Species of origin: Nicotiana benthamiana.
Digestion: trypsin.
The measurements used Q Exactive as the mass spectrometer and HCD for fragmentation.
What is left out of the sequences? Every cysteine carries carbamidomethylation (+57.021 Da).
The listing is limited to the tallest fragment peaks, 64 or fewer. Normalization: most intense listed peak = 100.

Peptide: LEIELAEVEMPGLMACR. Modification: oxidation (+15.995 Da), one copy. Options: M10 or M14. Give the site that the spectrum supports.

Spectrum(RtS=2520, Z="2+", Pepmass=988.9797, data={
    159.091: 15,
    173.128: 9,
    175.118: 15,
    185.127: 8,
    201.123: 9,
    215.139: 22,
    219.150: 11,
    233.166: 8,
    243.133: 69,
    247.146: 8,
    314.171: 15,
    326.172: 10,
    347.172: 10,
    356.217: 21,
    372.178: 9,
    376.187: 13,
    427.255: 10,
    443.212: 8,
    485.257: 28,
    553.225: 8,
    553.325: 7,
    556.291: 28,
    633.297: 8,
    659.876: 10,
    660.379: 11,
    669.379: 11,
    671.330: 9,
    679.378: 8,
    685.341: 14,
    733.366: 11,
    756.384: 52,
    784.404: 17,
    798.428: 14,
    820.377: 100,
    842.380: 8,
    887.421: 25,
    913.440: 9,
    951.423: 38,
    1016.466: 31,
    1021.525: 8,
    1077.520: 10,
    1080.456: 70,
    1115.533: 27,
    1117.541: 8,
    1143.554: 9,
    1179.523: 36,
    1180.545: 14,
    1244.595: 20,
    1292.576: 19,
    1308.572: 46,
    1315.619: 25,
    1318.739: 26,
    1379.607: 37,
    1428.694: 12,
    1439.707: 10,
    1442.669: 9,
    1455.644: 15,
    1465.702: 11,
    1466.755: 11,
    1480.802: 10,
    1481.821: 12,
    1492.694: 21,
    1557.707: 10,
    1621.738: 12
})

The ions y4 at 553.225 and y7 at 820.377 fit M14 and not M10. The answer is M14, corresponding to LEIELAEVEMPGLM[Oxidation]ACR.

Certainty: high
Peak labels:
175.118 y1
553.225 y4
820.377 y7
951.423 y8
1080.456 y9
1179.523 y10
1308.572 y11
1379.607 y12
1492.694 y13
1621.738 y14
243.133 b2
356.217 b3
485.257 b4
669.379 b6
798.428 b7
756.384 y7-CH4SO
887.421 y8-CH4SO
1016.466 y9-CH4SO
1115.533 y10-CH4SO
1428.694 y13-CH4SO
215.139 a2
185.127 internal LA
314.171 internal ELA
372.178 internal EIE
427.255 internal IELA
443.212 internal ELAE